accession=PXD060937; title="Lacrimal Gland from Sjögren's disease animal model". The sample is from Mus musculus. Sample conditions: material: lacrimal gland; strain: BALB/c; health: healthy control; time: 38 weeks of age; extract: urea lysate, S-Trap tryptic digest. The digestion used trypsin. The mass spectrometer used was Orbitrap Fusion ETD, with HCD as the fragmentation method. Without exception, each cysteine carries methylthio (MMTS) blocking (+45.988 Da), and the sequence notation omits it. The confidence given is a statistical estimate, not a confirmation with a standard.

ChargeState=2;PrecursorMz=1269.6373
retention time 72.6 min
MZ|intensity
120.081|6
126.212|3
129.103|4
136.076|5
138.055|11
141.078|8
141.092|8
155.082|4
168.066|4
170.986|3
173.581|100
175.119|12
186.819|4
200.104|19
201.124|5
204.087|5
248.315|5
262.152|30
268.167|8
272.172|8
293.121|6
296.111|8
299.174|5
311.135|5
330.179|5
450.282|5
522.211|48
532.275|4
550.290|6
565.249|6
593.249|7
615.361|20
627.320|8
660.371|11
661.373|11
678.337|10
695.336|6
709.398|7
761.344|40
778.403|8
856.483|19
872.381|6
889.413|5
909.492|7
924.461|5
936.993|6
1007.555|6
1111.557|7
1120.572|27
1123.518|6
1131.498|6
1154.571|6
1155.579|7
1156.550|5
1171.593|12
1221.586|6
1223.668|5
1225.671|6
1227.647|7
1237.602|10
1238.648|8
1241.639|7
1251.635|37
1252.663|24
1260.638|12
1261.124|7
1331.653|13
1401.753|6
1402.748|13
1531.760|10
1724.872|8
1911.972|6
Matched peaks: y2 at 296.111; y4 at 522.211; y5 at 593.249; y7 at 761.344; y8 at 889.413; y10 at 1131.498; y14 at 1531.760; y18 at 1911.972; y22++ at 1120.572; b2 at 200.104; b3 at 299.174; b7 at 627.320; b11 at 1007.555; y1-H2O at 129.103; y8-NH3 at 872.381; y22-H2O++ at 1111.557; parent-H2O++ at 1260.638; parent-NH3++ at 1261.124; internal-PGL at 268.167
Potential peptides:
1. AQVPGSSPGLLSLSLNQQPAAPECK [probable]
Modified residues: only the fixed ones
Precursor mass error: -0.7 ppm
Intensity explained: 30%
Cleavages seen: 10 of 24
Order not shown by the fragments: A1-Q2, P4-S7, P8-L11, S12-L15, N16-Q17, P19-A20, P22-E23, C24-K25